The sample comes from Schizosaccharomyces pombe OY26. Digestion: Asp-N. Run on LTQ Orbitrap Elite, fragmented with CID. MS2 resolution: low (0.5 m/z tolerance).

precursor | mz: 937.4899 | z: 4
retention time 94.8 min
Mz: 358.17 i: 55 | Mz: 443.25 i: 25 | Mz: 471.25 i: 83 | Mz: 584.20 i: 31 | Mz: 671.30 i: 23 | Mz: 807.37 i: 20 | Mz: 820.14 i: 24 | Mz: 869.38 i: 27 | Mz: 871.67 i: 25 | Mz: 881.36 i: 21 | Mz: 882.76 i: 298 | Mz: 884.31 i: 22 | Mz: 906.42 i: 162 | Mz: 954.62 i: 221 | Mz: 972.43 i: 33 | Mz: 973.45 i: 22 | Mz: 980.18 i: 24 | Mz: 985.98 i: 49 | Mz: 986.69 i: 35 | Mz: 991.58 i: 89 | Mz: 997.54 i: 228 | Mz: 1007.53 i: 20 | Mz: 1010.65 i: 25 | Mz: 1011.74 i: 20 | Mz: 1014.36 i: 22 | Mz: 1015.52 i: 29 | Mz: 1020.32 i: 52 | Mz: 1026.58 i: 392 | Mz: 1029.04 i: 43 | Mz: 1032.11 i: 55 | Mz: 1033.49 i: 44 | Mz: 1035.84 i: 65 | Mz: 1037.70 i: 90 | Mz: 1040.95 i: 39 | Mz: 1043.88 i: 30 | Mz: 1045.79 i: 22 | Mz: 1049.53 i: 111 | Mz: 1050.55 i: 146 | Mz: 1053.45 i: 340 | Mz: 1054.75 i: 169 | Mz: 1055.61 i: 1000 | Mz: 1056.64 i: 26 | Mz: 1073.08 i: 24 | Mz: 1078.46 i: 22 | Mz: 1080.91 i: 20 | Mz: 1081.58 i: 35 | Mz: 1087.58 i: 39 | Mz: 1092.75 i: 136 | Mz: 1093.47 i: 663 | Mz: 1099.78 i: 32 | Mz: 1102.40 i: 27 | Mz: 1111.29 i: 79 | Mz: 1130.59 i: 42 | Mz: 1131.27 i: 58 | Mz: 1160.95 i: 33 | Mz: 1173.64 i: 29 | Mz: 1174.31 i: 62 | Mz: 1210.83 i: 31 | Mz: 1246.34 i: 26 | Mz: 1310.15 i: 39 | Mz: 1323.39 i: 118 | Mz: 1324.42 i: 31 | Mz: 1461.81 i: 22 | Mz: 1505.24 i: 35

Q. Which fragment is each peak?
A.
- 358.17: b3
- 443.25: y4
- 471.25: b4
- 584.20: b5
- 671.30: b6
- 869.38: b8-H2O
- 882.76: y27³⁺
- 906.42: y28³⁺
- 954.62: y30³⁺
- 985.98: y21²⁺
- 991.58: y31-H2O³⁺ or y31-NH3³⁺
- 997.54: y31³⁺
- 1026.58: y32³⁺
- 1053.45: b21²⁺
- 1054.75: y22²⁺
- 1055.61: y33³⁺
- 1081.58: y11-H2O
- 1099.78: y11
- 1111.29: y23²⁺
- 1323.39: y27²⁺

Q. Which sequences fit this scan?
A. DIEIISSESGAPEVVLHGEAAKAATTAGVKSVSVSISH (prob. 99%)

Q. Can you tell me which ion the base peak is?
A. That peak, m/z 1055.61, is y33³⁺: the last 33 residues (SSESGAPEVVLHGEAAKAATTAGVKSVSVSISH), charge 3+.

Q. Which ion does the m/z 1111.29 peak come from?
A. m/z 1111.29: y23²⁺, the last 23 residues (LHGEAAKAATTAGVKSVSVSISH), charge 2+.